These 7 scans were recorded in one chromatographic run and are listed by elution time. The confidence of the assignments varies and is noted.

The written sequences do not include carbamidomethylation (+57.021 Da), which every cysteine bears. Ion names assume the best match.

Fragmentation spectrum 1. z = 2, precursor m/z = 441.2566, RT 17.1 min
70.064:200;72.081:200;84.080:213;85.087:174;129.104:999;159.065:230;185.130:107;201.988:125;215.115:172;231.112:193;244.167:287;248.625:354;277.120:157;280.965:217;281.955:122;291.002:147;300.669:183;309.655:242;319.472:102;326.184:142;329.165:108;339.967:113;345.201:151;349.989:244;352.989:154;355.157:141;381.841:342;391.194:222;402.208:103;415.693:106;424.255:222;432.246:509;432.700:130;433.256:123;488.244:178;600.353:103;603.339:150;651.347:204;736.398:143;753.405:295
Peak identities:
y7 753.405
y1-H2O 129.104
y7-NH3 736.398
p-H2O²⁺ 432.246
imm. V 72.081
imm. K-NH3 84.080
Interpretation: KTGTFTVK (60%)

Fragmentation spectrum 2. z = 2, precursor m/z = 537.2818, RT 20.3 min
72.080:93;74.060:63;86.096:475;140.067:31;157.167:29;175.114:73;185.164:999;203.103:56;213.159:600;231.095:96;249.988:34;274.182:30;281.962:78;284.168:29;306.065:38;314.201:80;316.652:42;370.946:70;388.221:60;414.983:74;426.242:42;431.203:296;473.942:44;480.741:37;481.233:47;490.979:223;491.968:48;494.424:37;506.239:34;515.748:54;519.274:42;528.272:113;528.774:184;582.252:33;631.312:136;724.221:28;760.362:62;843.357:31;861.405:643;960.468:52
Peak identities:
y2 +VR 274.182
y3 +N 388.221
y5 +NE 631.312
y6 +E 760.362
y7 +T 861.405
y7²⁺ 431.203
y8 +V 960.468
y8²⁺ 480.741
b2 +LV 213.159
b3 +T 314.201
a2 185.164
p-H2O²⁺ 528.272
p-NH3²⁺ 528.774
int(TE-CO) 203.103
int(TE) 231.095
imm. V 72.080
imm. T 74.060
imm. L/I 86.096
Interpretation: LVTENENVR (99%)

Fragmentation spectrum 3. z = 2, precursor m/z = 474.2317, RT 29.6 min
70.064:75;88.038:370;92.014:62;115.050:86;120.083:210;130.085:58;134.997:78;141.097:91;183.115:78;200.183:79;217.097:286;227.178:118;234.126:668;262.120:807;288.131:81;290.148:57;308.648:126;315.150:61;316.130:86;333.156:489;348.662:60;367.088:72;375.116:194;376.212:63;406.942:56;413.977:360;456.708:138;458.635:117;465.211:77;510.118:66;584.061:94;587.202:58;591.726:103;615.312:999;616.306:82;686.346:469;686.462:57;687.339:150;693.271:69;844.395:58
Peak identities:
y2 +DR 290.148
y5 +PVE 615.312
y6 +A 686.346
b2 +NF 262.120
b3 +A 333.156
b3-H2O 315.150
b3-NH3 316.130
a2 234.126
imm. P 70.064
imm. F 120.083
Interpretation: NFAPVEDR (90%)

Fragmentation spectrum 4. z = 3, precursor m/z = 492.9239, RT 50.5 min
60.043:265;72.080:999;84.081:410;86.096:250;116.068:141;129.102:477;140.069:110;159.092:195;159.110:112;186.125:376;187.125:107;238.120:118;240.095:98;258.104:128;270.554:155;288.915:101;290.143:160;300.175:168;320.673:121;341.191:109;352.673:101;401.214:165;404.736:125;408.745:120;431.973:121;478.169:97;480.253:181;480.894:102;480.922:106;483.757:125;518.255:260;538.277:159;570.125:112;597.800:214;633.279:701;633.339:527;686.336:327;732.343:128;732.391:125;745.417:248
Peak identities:
y2 +DR 290.143
y4 +DI 518.255
y5 +D 633.279
y6 +V 732.343
b7 745.417
b9²⁺ +VD 480.253
imm. S 60.043
imm. V 72.080
imm. K-NH3 84.081
imm. L/I 86.096
Interpretation: LKLDTSSVDDIDR (90%)

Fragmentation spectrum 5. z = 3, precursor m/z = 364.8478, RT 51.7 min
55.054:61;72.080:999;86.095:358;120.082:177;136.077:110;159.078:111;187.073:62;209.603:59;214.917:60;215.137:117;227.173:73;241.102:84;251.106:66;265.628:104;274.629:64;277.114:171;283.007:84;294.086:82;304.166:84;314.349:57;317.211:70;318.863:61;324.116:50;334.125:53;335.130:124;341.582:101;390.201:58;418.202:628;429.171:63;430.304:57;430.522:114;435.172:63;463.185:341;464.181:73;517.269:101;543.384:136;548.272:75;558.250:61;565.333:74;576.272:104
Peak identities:
y2 +ER 304.166
y3 +N 418.202
y3²⁺ 209.603
y4 +V 517.269
b2 +DA 187.073
b4 +FE 463.185
b5 +I 576.272
b5-H2O 558.250
a2 159.078
a5 548.272
int(FEI) 390.201
imm. V 72.080
imm. L/I 86.095
imm. F 120.082
Interpretation: DAFEIVNER (95%)

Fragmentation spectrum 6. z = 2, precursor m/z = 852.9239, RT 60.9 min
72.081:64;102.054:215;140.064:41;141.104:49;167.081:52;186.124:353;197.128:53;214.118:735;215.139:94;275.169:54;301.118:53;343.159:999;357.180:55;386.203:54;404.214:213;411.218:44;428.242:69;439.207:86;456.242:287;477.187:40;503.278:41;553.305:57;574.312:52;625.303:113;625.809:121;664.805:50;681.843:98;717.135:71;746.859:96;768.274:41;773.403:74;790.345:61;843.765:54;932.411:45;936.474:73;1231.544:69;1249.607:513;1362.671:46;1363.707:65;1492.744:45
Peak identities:
y2 +QK 275.169
y3 +E 404.214
y4 +V 503.278
y5 +A 574.312
y7 +AQ 773.403
y8 +Y 936.474
y11 +PSE 1249.607
y11²⁺ 625.303
y12 +L 1362.671
y12²⁺ 681.843
b2 +NV 214.118
b3 +E 343.159
b4 +L 456.242
y3-H2O 386.203
b4-NH3 439.207
a2 186.124
imm. V 72.081
imm. E 102.054
y11²⁺ isotope 625.809
Interpretation: NVELPSEYAQAVEQK (99%)

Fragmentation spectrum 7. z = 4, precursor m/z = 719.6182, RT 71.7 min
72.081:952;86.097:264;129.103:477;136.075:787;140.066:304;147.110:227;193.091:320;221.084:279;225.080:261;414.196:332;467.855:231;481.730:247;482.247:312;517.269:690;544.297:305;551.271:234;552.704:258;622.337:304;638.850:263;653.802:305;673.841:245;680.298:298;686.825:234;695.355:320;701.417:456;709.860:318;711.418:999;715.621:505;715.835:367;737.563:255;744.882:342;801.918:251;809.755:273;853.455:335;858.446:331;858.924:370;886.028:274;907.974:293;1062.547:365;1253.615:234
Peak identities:
y10²⁺ 544.297
y13²⁺ +SGD 673.841
y15²⁺ +AA 744.882
y17²⁺ +NL 858.446
y18²⁺ +V 907.974
y23³⁺ 809.755
y1-H2O 129.103
imm. V 72.081
imm. L/I 86.097
imm. Y 136.075
Interpretation: YGVEM(ox)RPLVVNLAASGDVKPSDITEAK (60%)

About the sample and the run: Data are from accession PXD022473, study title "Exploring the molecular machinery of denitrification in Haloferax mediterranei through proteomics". The sample was obtained from Haloferax mediterranei ATCC 33500. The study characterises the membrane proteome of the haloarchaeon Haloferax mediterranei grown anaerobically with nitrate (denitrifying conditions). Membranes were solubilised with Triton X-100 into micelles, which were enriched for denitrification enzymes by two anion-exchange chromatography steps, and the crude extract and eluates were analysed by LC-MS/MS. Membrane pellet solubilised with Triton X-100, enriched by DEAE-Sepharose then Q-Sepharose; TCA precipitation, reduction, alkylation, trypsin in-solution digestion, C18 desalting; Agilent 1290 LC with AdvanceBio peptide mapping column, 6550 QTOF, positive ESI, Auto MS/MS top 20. Sample details: strain: R-4 (ATCC 33500); material: membrane fraction (detergent micelles); genotype: wild type; treatment: anaerobic with 50 mM nitrate (denitrifying); time: 6 days anaerobic incubation; medium: 20% salt water with 0.5% yeast extract; extract: Triton X-100 solubilised membrane proteins; method: reversed-phase peptide LC, positive ESI QTOF, Auto MS/MS. Proteolysis: trypsin. Spectra were acquired by CID fragmentation.